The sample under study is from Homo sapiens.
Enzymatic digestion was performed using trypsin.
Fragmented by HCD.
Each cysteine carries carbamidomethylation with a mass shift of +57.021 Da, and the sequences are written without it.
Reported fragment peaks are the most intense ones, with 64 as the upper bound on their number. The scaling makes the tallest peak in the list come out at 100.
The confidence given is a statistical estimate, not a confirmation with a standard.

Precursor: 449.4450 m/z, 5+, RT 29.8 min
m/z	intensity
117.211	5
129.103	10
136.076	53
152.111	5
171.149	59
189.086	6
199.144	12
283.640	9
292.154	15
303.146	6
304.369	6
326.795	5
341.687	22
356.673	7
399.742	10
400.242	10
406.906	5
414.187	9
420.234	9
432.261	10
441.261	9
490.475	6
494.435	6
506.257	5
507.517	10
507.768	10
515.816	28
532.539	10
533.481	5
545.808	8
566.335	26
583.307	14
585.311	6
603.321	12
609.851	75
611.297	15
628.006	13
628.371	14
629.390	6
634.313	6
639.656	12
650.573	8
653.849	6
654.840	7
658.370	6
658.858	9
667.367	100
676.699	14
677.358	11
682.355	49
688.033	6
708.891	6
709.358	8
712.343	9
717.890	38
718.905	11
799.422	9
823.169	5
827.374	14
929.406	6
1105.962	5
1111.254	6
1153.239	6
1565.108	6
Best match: VVYRQYTDSTFRVPVERK
Conf.: firm, 99%
Chemical formula: C101H159N29O29; Calculated mass: 2242.1859 Da; Share of listed intensity explained: 60%; Backbone bonds with an ion: 12 of 17; Protein: Ceruloplasmin (CP, P00450); Observed mass: 2242.189 Da
What each peak is: 129.103 [y1-H2O] | 136.076 [imm. Y] | 152.111 [y2++] | 171.149 [a2] | 189.086 [int. ST] | 199.144 [b2] | 406.906 [y10+++] | 432.261 [y3] | 506.257 [b12+++] | 515.816 [y8++] | 566.335 [y9++] | 609.851 [y10++] | 611.297 [int. YRQY] | 628.006 [y15+++] | 628.371 [y5] | 658.370 [y11-H2O++] | 658.858 [y11-NH3++] | 667.367 [y11++] | 682.355 [y16+++] | 708.891 [y12-H2O++] | 717.890 [y12++] | 799.422 [y13++]